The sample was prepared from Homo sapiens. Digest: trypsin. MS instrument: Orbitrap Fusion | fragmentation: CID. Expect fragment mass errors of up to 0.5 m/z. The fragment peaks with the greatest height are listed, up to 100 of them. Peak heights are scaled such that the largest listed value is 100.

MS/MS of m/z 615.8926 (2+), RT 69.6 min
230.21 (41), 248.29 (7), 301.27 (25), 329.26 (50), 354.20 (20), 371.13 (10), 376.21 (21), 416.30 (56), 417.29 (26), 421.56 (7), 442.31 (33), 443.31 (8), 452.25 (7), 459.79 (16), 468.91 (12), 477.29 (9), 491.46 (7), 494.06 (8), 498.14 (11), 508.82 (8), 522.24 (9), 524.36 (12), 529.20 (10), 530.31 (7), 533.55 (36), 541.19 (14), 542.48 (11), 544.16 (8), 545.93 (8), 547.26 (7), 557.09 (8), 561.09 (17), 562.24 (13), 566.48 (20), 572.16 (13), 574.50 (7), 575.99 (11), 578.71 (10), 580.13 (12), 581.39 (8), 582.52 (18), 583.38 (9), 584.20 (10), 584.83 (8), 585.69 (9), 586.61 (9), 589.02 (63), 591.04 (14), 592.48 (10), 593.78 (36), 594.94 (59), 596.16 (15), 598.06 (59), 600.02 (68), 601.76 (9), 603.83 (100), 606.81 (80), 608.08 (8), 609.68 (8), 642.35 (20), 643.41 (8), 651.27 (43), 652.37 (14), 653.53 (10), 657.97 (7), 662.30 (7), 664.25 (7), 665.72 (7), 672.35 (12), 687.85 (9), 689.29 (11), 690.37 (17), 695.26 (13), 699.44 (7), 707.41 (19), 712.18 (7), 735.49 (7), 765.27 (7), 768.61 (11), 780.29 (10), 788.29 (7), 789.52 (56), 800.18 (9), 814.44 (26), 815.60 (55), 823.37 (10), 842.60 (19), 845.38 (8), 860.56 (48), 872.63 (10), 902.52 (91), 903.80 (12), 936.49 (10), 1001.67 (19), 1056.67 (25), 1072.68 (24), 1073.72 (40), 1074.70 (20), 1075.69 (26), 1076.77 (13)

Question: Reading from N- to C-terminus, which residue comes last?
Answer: Arginine, R.

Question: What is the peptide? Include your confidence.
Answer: (+229.16)-VIFTK(+42.01)PVR
Probability correct: 0.99
Could also be: n/a

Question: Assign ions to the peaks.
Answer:
  371.13 y3
  642.35 y5
  789.52 y6
  902.52 y7
  329.26 b1
  442.31 b2
  690.37 b4
  860.56 b5
  1056.67 b7
  354.20 y3-NH3
  524.36 y4-NH3
  672.35 b4-H2O
  842.60 b5-H2O
  301.27 a1
  606.81 precursor-H2O^2+
  443.31 b2 isotope
  643.41 y5 isotope